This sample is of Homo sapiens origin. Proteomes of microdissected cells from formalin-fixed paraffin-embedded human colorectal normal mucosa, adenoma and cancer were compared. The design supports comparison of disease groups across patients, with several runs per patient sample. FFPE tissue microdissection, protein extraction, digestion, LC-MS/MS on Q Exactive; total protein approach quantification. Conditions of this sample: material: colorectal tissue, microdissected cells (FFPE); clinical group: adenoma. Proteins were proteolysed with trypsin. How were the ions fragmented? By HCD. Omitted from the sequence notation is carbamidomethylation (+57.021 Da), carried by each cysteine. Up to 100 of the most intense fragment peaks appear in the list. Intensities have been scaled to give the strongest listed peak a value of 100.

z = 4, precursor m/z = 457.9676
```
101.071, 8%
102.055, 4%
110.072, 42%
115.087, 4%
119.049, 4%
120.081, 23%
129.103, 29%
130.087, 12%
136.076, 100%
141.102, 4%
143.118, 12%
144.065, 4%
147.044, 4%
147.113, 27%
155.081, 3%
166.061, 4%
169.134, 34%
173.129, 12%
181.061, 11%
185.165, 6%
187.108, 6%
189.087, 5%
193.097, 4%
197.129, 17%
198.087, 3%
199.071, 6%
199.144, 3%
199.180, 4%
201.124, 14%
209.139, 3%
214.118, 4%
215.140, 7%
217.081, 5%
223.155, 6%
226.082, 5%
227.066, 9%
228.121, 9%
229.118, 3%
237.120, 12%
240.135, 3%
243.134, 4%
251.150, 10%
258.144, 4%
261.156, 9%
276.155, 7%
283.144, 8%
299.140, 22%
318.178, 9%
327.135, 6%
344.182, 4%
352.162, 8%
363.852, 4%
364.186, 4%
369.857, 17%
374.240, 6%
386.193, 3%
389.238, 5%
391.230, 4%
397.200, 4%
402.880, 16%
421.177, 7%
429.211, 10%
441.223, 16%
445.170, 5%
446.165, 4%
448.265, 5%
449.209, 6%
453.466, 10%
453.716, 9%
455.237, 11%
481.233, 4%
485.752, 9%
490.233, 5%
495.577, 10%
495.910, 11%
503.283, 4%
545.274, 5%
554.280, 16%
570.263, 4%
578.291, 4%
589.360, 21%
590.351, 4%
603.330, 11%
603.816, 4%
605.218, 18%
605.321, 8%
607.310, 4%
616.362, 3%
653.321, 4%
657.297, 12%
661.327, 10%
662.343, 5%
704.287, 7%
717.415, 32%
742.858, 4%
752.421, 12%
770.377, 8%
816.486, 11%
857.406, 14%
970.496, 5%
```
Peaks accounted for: {"y1 +K": 147.113, "y2 +N": 261.156, "y3 +G": 318.178, "y4 +H": 455.237, "y4++": 228.121, "y5 +D": 570.263, "y6 +S": 657.297, "y7 +L": 770.377, "y8 +S": 857.406, "y8++": 429.211, "y9 +L": 970.496, "y9++": 485.752, "y10++ +H": 554.280, "y10+++": 369.857, "y11++ +V": 603.816, "y11+++": 402.880, "y12++ +D": 661.327, "y12+++": 441.223, "y13++ +Y": 742.858, "y13+++": 495.577, "y1-H2O": 129.103, "y1-NH3": 130.087, "y10-H2O++": 545.274, "b2-H2O": 226.082, "b2-NH3": 227.066, "b5-H2O": 605.218, "b6-H2O": 704.287, "b7-H2O++": 421.177, "a1": 101.071, "p-H2O++++": 453.466, "internal-LS-CO": 173.129, "internal-DT-CO": 189.087, "internal-DT-H2O": 199.071, "internal-LS": 201.124, "internal-DT": 217.081, "internal-HL-CO": 223.155, "internal-HL": 251.150, "internal-DVH": 352.162, "imm(H)": 110.072, "imm(Y)": 136.076, "p-H2O++++ 13C": 453.716, "y13+++ 13C": 495.910}
Call: QDTYDVHLSLSDHGNK, 0.99
Elemental formula: C77H117N23O29
Intensity explained: 57%
Bonds covered: 13 of 15
Organism: Homo sapiens
Order not shown by the fragments: Q1-T3